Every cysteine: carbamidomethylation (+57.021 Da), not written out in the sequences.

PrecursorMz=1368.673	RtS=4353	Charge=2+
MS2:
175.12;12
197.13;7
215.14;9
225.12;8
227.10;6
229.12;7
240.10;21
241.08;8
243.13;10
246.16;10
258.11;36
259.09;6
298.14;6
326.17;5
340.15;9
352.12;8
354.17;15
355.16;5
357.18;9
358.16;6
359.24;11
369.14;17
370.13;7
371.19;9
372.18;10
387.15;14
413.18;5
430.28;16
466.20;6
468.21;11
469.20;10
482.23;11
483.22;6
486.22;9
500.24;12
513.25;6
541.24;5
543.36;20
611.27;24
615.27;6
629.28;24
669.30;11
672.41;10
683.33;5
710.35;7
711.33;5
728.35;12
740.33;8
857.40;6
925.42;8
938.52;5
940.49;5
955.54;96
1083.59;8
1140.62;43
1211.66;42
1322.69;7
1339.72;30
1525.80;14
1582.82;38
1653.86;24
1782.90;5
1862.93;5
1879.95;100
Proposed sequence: ELEQEVEPEAGWQAGQPWELALAR
Match probability: 0.99
Modified residues: none
Chemical formula: C122H182N32O40
Explained intensity: 89%
Bonds covered: 21 of 23
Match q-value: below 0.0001
Taxon: Zalophus californianus
Peak annotations:
  175.12 y1
  215.14 a2
  225.12 b2-H2O
  227.10 internal EP
  229.12 internal EV
  240.10 internal EQ-H2O
  243.13 b2
  246.16 y2
  258.11 internal EQ
  298.14 internal PEA
  326.17 internal VEP
  340.15 internal EVE-H2O
  354.17 b3-H2O
  355.16 internal PEAG
  357.18 internal QEV
  358.16 internal EVE
  359.24 y3
  369.14 internal EQE-H2O
  371.19 internal LEQ
  372.18 b3
  387.15 internal EQE
  413.18 internal PWE
  430.28 y4
  482.23 b4-H2O
  483.22 b4-NH3
  486.22 internal EQEV
  500.24 b4
  541.24 internal QPWE
  543.36 y5
  611.27 b5-H2O
  629.28 b5
  669.30 internal PEAGWQ
  672.41 y6
  710.35 b6-H2O
  728.35 b6
  857.40 b7
  938.52 y8-NH3
  940.49 y17²⁺
  955.54 y8
  1083.59 y9
  1140.62 y10
  1211.66 y11
  1322.69 y12-NH3
  1339.72 y12
  1525.80 y13
  1582.82 y14
  1653.86 y15
  1782.90 y16
  1862.93 y17-NH3
  1879.95 y17

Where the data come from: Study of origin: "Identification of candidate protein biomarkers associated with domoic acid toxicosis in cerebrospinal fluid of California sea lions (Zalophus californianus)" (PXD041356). The sample comes from Zalophus californianus. Proteomics of cerebrospinal fluid from stranded California sea lions to find candidate biomarkers of domoic acid toxicosis. Animals were grouped as acute toxicosis (n=8), chronic toxicosis (n=19) or no toxicosis (n=13), with 40 post-mortem CSF samples analysed label-free. Post-mortem CSF (100 µg protein) lysed in SDS/TEAB, reduced with DTT, alkylated with chloroacetamide, S-Trap trypsin digestion, C18 cleanup; nano-LC C18 65 min gradient on Orbitrap Fusion Lumos, positive mode, DDA with HCD. The sample: material: cerebrospinal fluid; setting: stranded animals in rehabilitation, collected post-mortem. Proteolysis: trypsin. Run on Orbitrap Fusion Lumos.